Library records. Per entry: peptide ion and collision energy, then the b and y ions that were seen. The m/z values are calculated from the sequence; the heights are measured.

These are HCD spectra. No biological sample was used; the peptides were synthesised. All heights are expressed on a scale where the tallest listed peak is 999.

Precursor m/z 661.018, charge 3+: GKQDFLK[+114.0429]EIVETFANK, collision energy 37
147.113 350 y1
186.124 519 b2
240.134 60 y4^2+
261.156 689 y2
314.182 190 b3
332.193 559 y3
429.209 270 b4
466.253 70 b7^2+
479.261 410 y4
530.775 70 b8^2+
576.278 250 b5
580.309 659 y5
646.846 60 y10^2+
689.362 559 b6
709.352 889 y6
808.420 999 y7
921.504 330 y8
931.500 180 b7
1050.547 360 y9
1060.542 320 b8

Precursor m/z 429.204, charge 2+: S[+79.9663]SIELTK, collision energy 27
147.113 450 y1
248.160 280 y2
302.189 220 y5^2+
361.245 280 y3
368.122 20 b3
490.287 999 y4
603.371 529 y5
690.403 450 y6

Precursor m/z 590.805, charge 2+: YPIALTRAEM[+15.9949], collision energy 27
166.053 100 y1
261.123 360 b2
295.096 10 y2
366.133 20 y3
374.207 150 b3
445.245 140 b4
460.747 30 y8^2+
508.282 50 b9^2+
509.273 889 y9^2+
522.234 50 y4
558.329 50 b5
623.282 270 y5
736.366 420 y6
807.403 999 y7
815.477 20 b7
886.515 30 b8
920.487 589 y8
1015.557 80 b9
1017.540 130 y9

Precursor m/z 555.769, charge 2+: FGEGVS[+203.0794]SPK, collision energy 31
147.113 40 y1
205.097 999 b2
244.166 619 y2
331.198 699 y3
334.140 260 b3
391.161 160 b4
490.230 170 b5
621.309 150 y4
777.399 519 y6
906.441 480 y7
963.463 509 y8

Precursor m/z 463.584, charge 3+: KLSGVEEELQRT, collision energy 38
120.066 80 y1
242.186 80 b2
276.167 370 y2
329.218 130 b3
386.240 190 b4
388.201 40 y6^2+
404.225 999 y3
485.308 410 b5
517.309 939 y4
614.351 210 b6
646.352 500 y5
743.393 140 b7
775.394 210 y6
872.436 70 b8
904.437 40 y7

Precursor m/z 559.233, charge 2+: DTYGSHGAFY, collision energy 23
182.081 999 y1
217.082 280 b2
329.150 400 y2
395.162 20 b8^2+
451.196 430 y8^2+
468.696 50 b9^2+
501.719 40 y9^2+
594.267 50 y5
681.299 50 y6
718.279 20 b7
738.321 440 y7
789.316 490 b8
901.384 599 y8
936.385 619 b9

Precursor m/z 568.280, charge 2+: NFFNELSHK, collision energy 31
147.113 50 y1
262.119 300 b2
284.172 180 y2
371.204 200 y3
409.187 160 b3
437.725 100 y7^2+
484.288 120 y4
511.259 170 y8^2+
613.330 110 y5
652.273 20 b5
727.373 470 y6
874.442 999 y7
1021.510 40 y8

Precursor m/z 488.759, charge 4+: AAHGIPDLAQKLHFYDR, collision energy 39
143.081 20 b2
175.119 709 y1
274.153 50 b6^2+
280.140 270 b3
300.642 20 y4^2+
331.666 30 b7^2+
337.162 939 b4
369.172 280 y5^2+
393.209 40 y9^3+
425.714 70 y6^2+
450.246 889 b5
453.209 450 y3
489.761 210 y7^2+
547.299 30 b6
553.791 60 y8^2+
589.309 280 y9^2+
600.278 869 y4
645.851 80 y10^2+
662.326 390 b7
703.365 90 y11^2+
737.337 999 y5
751.891 60 y12^2+
775.410 80 b8
846.447 20 b9
850.421 669 y6
978.516 290 y7
1106.574 60 y8
1177.611 30 y9